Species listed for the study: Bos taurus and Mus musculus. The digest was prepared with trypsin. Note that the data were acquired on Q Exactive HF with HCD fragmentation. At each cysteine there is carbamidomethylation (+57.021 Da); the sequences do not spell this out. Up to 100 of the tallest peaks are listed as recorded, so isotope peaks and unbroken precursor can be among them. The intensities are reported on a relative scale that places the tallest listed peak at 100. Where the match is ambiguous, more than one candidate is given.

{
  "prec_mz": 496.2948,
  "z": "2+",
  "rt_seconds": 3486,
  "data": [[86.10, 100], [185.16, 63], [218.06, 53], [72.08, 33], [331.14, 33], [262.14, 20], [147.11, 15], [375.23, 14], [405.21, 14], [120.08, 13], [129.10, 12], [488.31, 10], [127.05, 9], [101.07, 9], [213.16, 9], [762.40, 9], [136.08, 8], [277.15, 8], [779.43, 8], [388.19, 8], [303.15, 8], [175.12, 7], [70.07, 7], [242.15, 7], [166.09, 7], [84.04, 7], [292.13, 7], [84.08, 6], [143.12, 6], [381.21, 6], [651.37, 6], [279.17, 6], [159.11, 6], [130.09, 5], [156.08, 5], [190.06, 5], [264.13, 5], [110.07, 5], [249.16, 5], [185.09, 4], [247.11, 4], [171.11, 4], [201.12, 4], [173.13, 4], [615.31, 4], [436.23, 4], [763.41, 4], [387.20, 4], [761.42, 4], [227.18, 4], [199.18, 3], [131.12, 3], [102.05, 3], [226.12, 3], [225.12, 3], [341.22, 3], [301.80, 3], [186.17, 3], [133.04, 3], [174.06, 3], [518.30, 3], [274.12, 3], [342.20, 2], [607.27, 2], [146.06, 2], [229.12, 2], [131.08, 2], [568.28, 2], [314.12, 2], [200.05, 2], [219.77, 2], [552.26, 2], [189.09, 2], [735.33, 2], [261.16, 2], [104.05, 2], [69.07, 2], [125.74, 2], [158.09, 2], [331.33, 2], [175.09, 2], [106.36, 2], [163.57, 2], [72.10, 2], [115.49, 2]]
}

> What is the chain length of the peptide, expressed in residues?
Its length is 8 residues.

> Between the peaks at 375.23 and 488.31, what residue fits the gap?
The difference is 113.08, which corresponds to leucine or isoleucine (L/I), residue mass 113.08.

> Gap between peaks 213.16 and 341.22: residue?
That is a gap of 128.06, so it matches glutamine (Q) (residue mass 128.06).

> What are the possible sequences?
{"VIQYLLDK": "99%"}

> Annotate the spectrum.
86.10: imm L/I
185.16: a2
72.08: imm V
262.14: y2
147.11: y1
375.23: y3
405.21: internal-IQY
129.10: y1-H2O
488.31: y4
101.07: imm Q
213.16: b2
762.40: y6-NH3
136.08: imm Y
277.15: internal-YL
779.43: y6
242.15: internal-IQ
84.04: imm Q-NH3
292.13: internal-QY
84.08: imm K-NH3
381.21: y6-H2O^2+
651.37: y5
130.09: y1-NH3
264.13: internal-QY-CO
249.16: internal-YL-CO
201.12: internal-LD-CO
763.41: y6-NH3 M+1
761.42: y6-H2O
227.18: internal-LL
199.18: internal-LL-CO
341.22: b3
186.17: a2 M+1
518.30: internal-IQYL
342.20: internal-LLD
229.12: internal-LD

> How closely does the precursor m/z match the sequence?
The m/z calculates to 496.2948, so the error is +0.1 ppm.

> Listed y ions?
y1, y2, y3, y4, y5 and y6.

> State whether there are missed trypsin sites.
None present.

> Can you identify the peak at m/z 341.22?
The signal at m/z 341.22 is annotated b3: the first 3 residues (VIQ), charge 1+.